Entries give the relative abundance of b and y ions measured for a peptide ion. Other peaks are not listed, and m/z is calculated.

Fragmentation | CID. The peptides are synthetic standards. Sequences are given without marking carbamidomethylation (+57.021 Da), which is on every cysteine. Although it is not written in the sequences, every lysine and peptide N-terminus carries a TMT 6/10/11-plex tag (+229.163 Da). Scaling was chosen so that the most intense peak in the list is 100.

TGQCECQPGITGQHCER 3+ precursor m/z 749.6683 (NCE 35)
mz = 1093.46 abundance = 100 label = b7
mz = 577.77 abundance = 99 label = y10^2
mz = 1154.54 abundance = 92 label = y10
mz = 887.38 abundance = 71 label = y7
mz = 805.37 abundance = 52 label = b5
mz = 786.33 abundance = 39 label = y6
mz = 516.30 abundance = 27 label = b3
mz = 601.25 abundance = 23 label = y4
mz = 965.40 abundance = 23 label = b6
mz = 676.33 abundance = 21 label = b4
mz = 1057.48 abundance = 19 label = y9
mz = 464.19 abundance = 16 label = y3
mz = 721.82 abundance = 14 label = y12^2
mz = 444.19 abundance = 10 label = y7^2
mz = 1036.94 abundance = 10 label = b16^2
mz = 1247.53 abundance = 9 label = b9
mz = 1000.46 abundance = 8 label = y8
mz = 892.41 abundance = 7 label = b14^2
mz = 500.74 abundance = 6 label = y8^2
mz = 1360.62 abundance = 5 label = b10
mz = 301.13 abundance = 4 label = y4^2
mz = 388.24 abundance = 4 label = b2
mz = 641.80 abundance = 4 label = y11^2
mz = 1282.60 abundance = 4 label = y11
mz = 304.16 abundance = 3 label = y2
mz = 331.22 abundance = 3 label = b1
mz = 729.31 abundance = 3 label = y5
mz = 866.35 abundance = 3 label = y14^2
mz = 958.89 abundance = 3 label = y16^2
mz = 972.42 abundance = 3 label = b15^2
mz = 1646.75 abundance = 3 label = b13
mz = 393.67 abundance = 2 label = y6^2
mz = 529.25 abundance = 1 label = y9^2
mz = 1461.67 abundance = 1 label = b11

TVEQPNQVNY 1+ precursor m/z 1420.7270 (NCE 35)
mz = 1125.61 abundance = 100 label = b8
mz = 687.39 abundance = 81 label = b4
mz = 1239.65 abundance = 80 label = b9
mz = 1026.54 abundance = 70 label = b7
mz = 559.33 abundance = 27 label = b3
mz = 734.35 abundance = 16 label = y6
mz = 898.48 abundance = 15 label = b6
mz = 862.41 abundance = 5 label = y7
mz = 430.29 abundance = 4 label = b2
mz = 784.44 abundance = 3 label = b5
mz = 1090.52 abundance = 3 label = y9
mz = 991.45 abundance = 2 label = y8

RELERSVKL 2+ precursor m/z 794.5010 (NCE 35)
mz = 728.95 abundance = 100 label = b8^2
mz = 831.56 abundance = 44 label = y5
mz = 757.44 abundance = 42 label = b4
mz = 675.46 abundance = 26 label = y4
mz = 1073.69 abundance = 20 label = y7
mz = 1202.73 abundance = 20 label = y8
mz = 386.27 abundance = 19 label = b1
mz = 588.43 abundance = 13 label = y3
mz = 489.36 abundance = 11 label = y2
mz = 913.54 abundance = 9 label = b5
mz = 515.31 abundance = 8 label = b2
mz = 628.40 abundance = 7 label = b3
mz = 960.60 abundance = 5 label = y6
mz = 537.35 abundance = 4 label = y7^2
mz = 601.87 abundance = 4 label = y8^2
mz = 1099.64 abundance = 4 label = b7
mz = 550.32 abundance = 3 label = b7^2
mz = 457.27 abundance = 2 label = b5^2
mz = 416.28 abundance = 1 label = y5^2

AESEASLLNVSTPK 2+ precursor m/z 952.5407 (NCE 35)
mz = 473.33 abundance = 100 label = y2
mz = 1243.67 abundance = 53 label = b10
mz = 661.41 abundance = 45 label = y4
mz = 1030.56 abundance = 42 label = b8
mz = 874.52 abundance = 40 label = y6
mz = 1144.60 abundance = 31 label = b9
mz = 917.48 abundance = 29 label = b7
mz = 987.60 abundance = 26 label = y7
mz = 1431.75 abundance = 25 label = b12
mz = 646.32 abundance = 24 label = b4
mz = 804.39 abundance = 24 label = b6
mz = 717.36 abundance = 22 label = b5
mz = 1330.71 abundance = 18 label = b11
mz = 760.48 abundance = 17 label = y5
mz = 1258.76 abundance = 17 label = y10
mz = 1187.72 abundance = 16 label = y9
mz = 574.38 abundance = 14 label = y3
mz = 376.28 abundance = 13 label = y1
mz = 430.25 abundance = 12 label = b2
mz = 1474.83 abundance = 11 label = y12
mz = 1100.69 abundance = 10 label = y8
mz = 1387.80 abundance = 8 label = y11
mz = 517.28 abundance = 5 label = b3
mz = 1603.87 abundance = 4 label = y13
mz = 301.21 abundance = 3 label = b1
mz = 1528.81 abundance = 1 label = b13